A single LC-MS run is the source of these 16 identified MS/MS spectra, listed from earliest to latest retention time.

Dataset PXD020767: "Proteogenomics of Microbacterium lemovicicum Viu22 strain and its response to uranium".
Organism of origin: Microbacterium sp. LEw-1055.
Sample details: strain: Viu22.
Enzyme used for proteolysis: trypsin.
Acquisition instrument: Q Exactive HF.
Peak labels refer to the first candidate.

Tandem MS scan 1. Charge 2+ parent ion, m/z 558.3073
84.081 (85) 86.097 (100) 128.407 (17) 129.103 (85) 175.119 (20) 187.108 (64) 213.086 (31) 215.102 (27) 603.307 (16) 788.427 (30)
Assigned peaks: y1 +R 175.12 | y5 603.31 | y7 +GK 788.43 | b2 +DV 215.10 | a2 187.11 | Imm-K-NH3 84.08 | Imm-L/I 86.10
Ranked matches:
- DVIGKEGLER (0.90)
Elemental formula: C47H82N14O17
Share of listed intensity explained: 72%
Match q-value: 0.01

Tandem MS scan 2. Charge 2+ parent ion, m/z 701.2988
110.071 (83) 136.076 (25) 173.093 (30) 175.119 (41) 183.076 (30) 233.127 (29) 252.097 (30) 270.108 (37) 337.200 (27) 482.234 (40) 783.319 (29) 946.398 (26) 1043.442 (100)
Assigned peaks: y1 +R 175.12 | y4 +GSY 482.23 | y7 +GED 783.32 | y8 +Y 946.40 | y9 +P 1043.44 | b2-H2O 183.08 | b3-H2O 270.11 | a2 173.09 | Imm-Y 136.08
Ranked matches:
- EASAPYGEDGSYR (0.90)
Elemental formula: C59H84N16O24
Share of listed intensity explained: 68%
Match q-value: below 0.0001

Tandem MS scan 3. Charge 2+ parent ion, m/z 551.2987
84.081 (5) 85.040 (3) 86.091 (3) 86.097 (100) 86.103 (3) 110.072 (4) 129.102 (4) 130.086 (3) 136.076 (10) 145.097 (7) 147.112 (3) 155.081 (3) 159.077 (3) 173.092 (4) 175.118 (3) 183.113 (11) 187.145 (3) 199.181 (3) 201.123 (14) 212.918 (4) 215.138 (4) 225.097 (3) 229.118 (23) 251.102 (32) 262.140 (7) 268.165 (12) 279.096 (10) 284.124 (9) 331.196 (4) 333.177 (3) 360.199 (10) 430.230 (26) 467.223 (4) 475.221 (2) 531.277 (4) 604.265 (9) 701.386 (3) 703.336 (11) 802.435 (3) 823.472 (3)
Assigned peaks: y1 +R 175.12 | y3 +GQ 360.20 | y4 +D 475.22 | y5 +E 604.27 | y6 +V 703.34 | b2 +AT 173.09 | b2-H2O 155.08 | b3-H2O 268.17 | a2 145.10 | int(TL-CO) 187.15 | int(VE-CO) 201.12 | int(TL) 215.14 | int(VE) 229.12 | Imm-L/I 86.10
Ranked matches:
- ATLLVEDGQR (0.99)
Elemental formula: C46H80N14O17
Share of listed intensity explained: 55%
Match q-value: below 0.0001

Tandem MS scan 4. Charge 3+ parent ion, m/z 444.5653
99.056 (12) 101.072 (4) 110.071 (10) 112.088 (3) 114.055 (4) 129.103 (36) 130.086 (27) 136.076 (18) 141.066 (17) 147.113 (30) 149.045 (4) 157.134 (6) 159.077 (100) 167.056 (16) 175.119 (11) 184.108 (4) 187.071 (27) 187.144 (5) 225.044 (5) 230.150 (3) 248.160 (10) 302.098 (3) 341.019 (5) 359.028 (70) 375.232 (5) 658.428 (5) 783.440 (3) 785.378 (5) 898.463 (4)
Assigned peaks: y1 +K 147.11 | y2 +T 248.16 | b2 +DA 187.07 | b3 +D 302.10 | y1-H2O 129.10 | y1-NH3 130.09 | y2-H2O 230.15 | a2 159.08 | Imm-R-NH3 112.09
Ranked matches:
- DADAIAREELTK (0.90)
Elemental formula: C55H94N16O22
Share of listed intensity explained: 53%
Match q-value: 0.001

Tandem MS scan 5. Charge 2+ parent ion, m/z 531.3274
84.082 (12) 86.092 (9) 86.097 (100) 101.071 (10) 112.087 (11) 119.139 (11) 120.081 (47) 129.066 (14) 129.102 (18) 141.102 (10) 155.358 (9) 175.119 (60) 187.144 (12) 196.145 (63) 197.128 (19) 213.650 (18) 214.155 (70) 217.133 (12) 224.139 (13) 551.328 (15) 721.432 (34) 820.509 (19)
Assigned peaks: y1 +R 175.12 | y4 +FTK 551.33 | y6 +GL 721.43 | y7 +V 820.51 | b2-H2O 224.14 | a1 101.07 | a2 214.16 | Imm-K-NH3 84.08 | Imm-L/I 86.10 | Imm-R-NH3 112.09 | Imm-F 120.08
Ranked matches:
- QIVGLFTKR (0.99)
Elemental formula: C49H84N14O12
Share of listed intensity explained: 67%
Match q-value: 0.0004

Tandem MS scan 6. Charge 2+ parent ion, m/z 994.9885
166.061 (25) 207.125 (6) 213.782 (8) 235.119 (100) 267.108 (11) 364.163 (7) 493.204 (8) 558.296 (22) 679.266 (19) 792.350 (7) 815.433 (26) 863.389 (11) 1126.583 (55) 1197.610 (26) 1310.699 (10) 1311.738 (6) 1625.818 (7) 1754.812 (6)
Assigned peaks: y6 558.30 | y9 +SVA 815.43 | y12 +PVD 1126.58 | y13 +A 1197.61 | y14 +L 1310.70 | y17 +EAD 1625.82 | b2 +PH 235.12 | b3 +E 364.16 | b4 +E 493.20 | b6 +AD 679.27 | b7 +L 792.35 | b8 +A 863.39 | a2 207.13 | int(HE) 267.11
Ranked matches:
- PHEEADLAPVDSVAPAASGR (0.90)
Elemental formula: C84H133N25O31
Share of listed intensity explained: 87%
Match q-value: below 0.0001

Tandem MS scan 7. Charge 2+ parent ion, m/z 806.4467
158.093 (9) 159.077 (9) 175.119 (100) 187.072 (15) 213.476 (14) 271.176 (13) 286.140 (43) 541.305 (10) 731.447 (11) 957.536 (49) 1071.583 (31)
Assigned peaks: y1 +R 175.12 | y7 731.45 | y9 +PE 957.54 | y10 +N 1071.58 | b2 +GE 187.07 | b3 +V 286.14 | b5 +VR 541.31 | y1-NH3 158.09 | y2-NH3 271.18 | a2 159.08
Ranked matches:
- GEVVRNPETIASAIR (0.90)
Elemental formula: C68H118N22O23
Share of listed intensity explained: 95%
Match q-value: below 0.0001

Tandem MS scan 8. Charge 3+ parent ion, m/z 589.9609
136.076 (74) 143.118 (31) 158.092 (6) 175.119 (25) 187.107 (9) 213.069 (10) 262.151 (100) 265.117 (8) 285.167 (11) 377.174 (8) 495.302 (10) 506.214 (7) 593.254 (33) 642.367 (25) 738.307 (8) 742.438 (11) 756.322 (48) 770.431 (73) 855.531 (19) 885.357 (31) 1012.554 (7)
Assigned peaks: y1 +R 175.12 | y2 +S 262.15 | y3 +D 377.17 | y4 +E 506.21 | y5 +S 593.25 | y6 +Y 756.32 | y7 +E 885.36 | b2 +RQ 285.17 | b4 +PL 495.30 | b5 +F 642.37 | b7 +AG 770.43 | b9 +IE 1012.55 | y1-NH3 158.09 | y6-H2O 738.31 | a7 742.44 | Imm-Y 136.08
Ranked matches:
- RQPLFAGIEYSEDSR (0.99)
Elemental formula: C77H118N22O26
Share of listed intensity explained: 86%
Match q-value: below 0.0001

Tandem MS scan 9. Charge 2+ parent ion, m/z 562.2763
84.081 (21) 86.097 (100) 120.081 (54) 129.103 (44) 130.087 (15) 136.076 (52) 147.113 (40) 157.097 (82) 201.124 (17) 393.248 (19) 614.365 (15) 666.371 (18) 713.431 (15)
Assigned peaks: y1 +K 147.11 | y3 +FV 393.25 | y6 +MAA 666.37 | b2 +VG 157.10 | y1-NH3 130.09 | a2 129.10 | Imm-K-NH3 84.08 | Imm-F 120.08
Ranked matches:
- VGADDMAAFVK (0.90)
Elemental formula: C49H78N12O16S
Share of listed intensity explained: 60%
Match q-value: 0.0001

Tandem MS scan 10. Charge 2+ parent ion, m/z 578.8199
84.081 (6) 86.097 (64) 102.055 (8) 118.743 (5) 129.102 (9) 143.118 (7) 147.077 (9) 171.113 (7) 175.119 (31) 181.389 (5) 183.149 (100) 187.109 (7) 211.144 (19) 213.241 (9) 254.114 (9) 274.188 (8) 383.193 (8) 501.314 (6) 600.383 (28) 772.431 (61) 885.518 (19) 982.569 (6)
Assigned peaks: y1 +R 175.12 | y5 501.31 | y6 +V 600.38 | y8 +GD 772.43 | y9 +I 885.52 | y10 +P 982.57 | b3-H2O 254.11 | a2 147.08 | int(IG-CO) 143.12 | int(IG) 171.11 | int(PI-CO) 183.15 | int(PI) 211.14 | int(PIGD) 383.19 | Imm-L/I 86.10
Ranked matches:
- SSPIGDVAAAIR (0.99)
Elemental formula: C49H85N15O17
Share of listed intensity explained: 87%
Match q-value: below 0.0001

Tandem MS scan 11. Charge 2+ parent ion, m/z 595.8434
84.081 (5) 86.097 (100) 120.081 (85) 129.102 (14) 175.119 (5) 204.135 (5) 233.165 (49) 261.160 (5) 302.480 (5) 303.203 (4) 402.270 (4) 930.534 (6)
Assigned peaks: y2 +GK 204.14 | y3 +V 303.20 | y4 +V 402.27 | y10 930.53 | b2 +FI 261.16 | y1-H2O 129.10 | a2 233.17 | Imm-K-NH3 84.08 | Imm-L/I 86.10 | Imm-F 120.08
Ranked matches:
- FIGGISDVVVGK (0.90)
Elemental formula: C55H91N13O16
Share of listed intensity explained: 96%
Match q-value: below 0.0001

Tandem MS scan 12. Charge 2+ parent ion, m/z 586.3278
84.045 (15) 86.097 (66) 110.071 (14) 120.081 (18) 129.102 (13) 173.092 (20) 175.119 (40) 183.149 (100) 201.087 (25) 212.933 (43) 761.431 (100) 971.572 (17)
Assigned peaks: y1 +R 175.12 | y7 761.43 | y9 +PI 971.57 | b2 +AE 201.09 | a2 173.09 | Imm-E-H2O 84.05 | Imm-L/I 86.10 | Imm-F 120.08
Ranked matches:
- AEPIPFSAALR (0.90)
Elemental formula: C54H86N14O15
Share of listed intensity explained: 64%
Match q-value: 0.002

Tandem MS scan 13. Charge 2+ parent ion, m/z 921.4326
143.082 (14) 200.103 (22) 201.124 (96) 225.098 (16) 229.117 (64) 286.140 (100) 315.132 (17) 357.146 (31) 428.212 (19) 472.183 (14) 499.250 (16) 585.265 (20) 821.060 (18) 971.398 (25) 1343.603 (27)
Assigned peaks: y4 357.15 | y5 +D 472.18 | y6 +L 585.27 | y10 971.40 | y14 1343.60 | b2 +DL 229.12 | b3 +G 286.14 | b5 +AA 428.21 | b6 +A 499.25 | a2 201.12 | int(AA) 143.08 | int(GAA) 200.10 | int(HS) 225.10
Ranked matches:
- DLGAAASTALADAELDHSGG (0.90)
Elemental formula: C75H120N22O32
Share of listed intensity explained: 93%
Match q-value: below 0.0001

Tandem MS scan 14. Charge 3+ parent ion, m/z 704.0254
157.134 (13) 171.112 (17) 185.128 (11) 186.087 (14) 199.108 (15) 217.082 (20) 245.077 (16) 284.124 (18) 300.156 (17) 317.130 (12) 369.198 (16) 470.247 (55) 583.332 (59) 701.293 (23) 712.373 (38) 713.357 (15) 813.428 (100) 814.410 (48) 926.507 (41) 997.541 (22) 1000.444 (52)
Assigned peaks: y3 +HGR 369.20 | y4 +T 470.25 | y5 +L 583.33 | y6 +E 712.37 | y7 +T 813.43 | y8 +L 926.51 | y9 +A 997.54 | b2 +TP 199.11 | b7 701.29 | b10 +IAD 1000.44 | a2 171.11 | int(IA-CO) 157.13 | int(IA) 185.13 | int(GQ) 186.09 | int(PGE) 284.12 | int(IAD) 300.16 | int(MGQ) 317.13
Ranked matches:
- TPGEMGQIADLALTELTHGR (0.99)
Elemental formula: C89H148N26O31S
Share of listed intensity explained: 84%
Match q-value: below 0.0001

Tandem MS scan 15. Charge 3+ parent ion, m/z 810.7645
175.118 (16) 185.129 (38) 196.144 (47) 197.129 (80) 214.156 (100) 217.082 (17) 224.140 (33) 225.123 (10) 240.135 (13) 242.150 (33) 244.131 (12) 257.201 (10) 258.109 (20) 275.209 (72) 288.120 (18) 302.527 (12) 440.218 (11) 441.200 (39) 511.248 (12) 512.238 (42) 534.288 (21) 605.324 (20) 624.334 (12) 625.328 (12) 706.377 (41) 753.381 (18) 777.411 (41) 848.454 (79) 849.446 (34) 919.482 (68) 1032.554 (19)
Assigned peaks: y2 +KK 275.21 | y5 +SGD 534.29 | y6 +A 605.32 | y7 +T 706.38 | y8 +A 777.41 | y9 +A 848.45 | y10 +A 919.48 | y11 +L 1032.55 | b2 +QL 242.15 | b2-H2O 224.14 | b2-NH3 225.12 | b4-H2O 440.22 | b4-NH3 441.20 | b5-H2O 511.25 | b5-NH3 512.24 | b6-H2O 624.33 | b6-NH3 625.33 | b7-H2O 753.38 | a2 214.16 | int(AI) 185.13 | int(TD) 217.08 | int(DK) 244.13 | int(EQ) 258.11 | int(TDA) 288.12
Ranked matches:
- QLTDAIEKLEQELAAATASGDKK (0.90)
Elemental formula: C103H176N28O39
Share of listed intensity explained: 79%
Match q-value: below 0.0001

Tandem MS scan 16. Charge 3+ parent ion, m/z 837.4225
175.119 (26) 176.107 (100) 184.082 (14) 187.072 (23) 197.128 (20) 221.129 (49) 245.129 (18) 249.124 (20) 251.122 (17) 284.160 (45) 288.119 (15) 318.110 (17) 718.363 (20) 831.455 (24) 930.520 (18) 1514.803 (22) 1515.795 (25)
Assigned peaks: y1 +R 175.12 | y6 718.36 | y7 +I 831.46 | y8 +V 930.52 | y13 1514.80 | b2 +FT 249.12 | a2 221.13 | int(PVS) 284.16 | int(TGE) 288.12 | int(GEM) 318.11 | y13 M+1 1515.80
Ranked matches:
- FTGEMFPVSPETEKVIAEITER (0.90)
Elemental formula: C112H176N26O37S
Share of listed intensity explained: 60%
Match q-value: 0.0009